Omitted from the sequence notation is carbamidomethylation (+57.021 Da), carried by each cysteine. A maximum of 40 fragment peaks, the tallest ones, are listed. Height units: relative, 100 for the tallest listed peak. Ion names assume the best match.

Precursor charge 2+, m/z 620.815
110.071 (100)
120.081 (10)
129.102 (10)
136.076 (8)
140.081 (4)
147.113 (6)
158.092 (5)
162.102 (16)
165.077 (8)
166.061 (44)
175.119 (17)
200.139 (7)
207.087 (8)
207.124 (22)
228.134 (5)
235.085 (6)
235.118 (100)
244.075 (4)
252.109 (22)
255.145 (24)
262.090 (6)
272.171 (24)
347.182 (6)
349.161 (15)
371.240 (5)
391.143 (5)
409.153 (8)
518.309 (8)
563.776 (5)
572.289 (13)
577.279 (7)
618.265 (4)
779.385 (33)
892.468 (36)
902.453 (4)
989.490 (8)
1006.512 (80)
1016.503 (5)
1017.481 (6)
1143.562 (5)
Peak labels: 110.071 = immonium H | 120.081 = immonium F | 158.092 = y1-NH3 | 175.119 = y1 | 200.139 = int(NI-CO) | 207.124 = a2 | 228.134 = int(NI) | 235.118 = b2 | 252.109 = int(HN) | 255.145 = y2-NH3 | 272.171 = y2 | 349.161 = b3 | 371.240 = y3 | 391.143 = int(CTF-H2O) | 409.153 = int(CTF) | 518.309 = y4 | 563.776 = y9-NH3 2+ | 572.289 = y9 2+ | 779.385 = y6 | 892.468 = y7 | 989.490 = y8-NH3 | 1006.512 = y8 | 1143.562 = y9
Candidate: PHNICTFVPR
Reliability: very strong
Could also be: none in contention
Formula: C55H85N17O14S
Calculated mass: 1239.6183 Da
Explained intensity: 78%
Bond coverage: 8 of 9
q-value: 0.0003
Measured neutral mass: 1239.615 Da

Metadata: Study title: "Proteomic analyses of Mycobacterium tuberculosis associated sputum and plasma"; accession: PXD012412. The study covers Mycobacterium tuberculosis and Homo sapiens. Sample details: extract: FASP tryptic digest. Proteolysis was carried out with trypsin. Instrument: Q Exactive (fragmentation by HCD).